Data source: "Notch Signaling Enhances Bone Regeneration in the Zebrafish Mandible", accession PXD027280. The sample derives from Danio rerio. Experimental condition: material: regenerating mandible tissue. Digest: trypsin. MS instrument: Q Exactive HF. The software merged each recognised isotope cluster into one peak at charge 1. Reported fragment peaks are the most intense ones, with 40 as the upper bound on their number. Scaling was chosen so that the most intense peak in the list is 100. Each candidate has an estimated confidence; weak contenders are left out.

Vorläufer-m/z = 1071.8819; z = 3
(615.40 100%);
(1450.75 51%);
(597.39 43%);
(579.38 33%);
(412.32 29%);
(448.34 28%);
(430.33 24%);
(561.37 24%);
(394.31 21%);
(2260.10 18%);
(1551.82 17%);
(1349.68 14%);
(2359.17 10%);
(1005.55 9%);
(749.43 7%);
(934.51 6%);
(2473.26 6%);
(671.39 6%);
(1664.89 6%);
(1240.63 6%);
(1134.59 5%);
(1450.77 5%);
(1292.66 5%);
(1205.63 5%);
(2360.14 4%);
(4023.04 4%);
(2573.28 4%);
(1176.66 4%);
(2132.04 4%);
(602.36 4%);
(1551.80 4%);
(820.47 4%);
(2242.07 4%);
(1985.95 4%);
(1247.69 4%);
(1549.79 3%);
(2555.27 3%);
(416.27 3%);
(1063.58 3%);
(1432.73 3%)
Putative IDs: {"VQGTGSLVHALLAC[Carbamidomethyl]EGAVTGSAEANAFSVLQR": "fairly high"}
Modifications: carbamidomethylation on C14; Calculated monoisotopic mass: 3212.6248 Da; Precursor error: -0.3 ppm; Bond coverage: 15 of 31; From protein: Ubiquinol-cytochrome c reductase core protein 2a (uqcrc2a, F1QJE0); Location: 267-298; Measured neutral mass: 3212.624 Da; Order taken from the database: V1-L11, C14-A17, S28-V29, L30-R32
Peak identities:
- 416.27: y3
- 602.36: y5
- 749.43: y6
- 820.47: y7
- 934.51: y8
- 1005.55: y9
- 1134.59: y10
- 1205.63: y11
- 1292.66: y12
- 1349.68: y13
- 1450.75: y14
- 1549.79: y15
- 1063.58: b11
- 1176.66: b12
- 1247.69: b13
- 1432.73: y14-H2O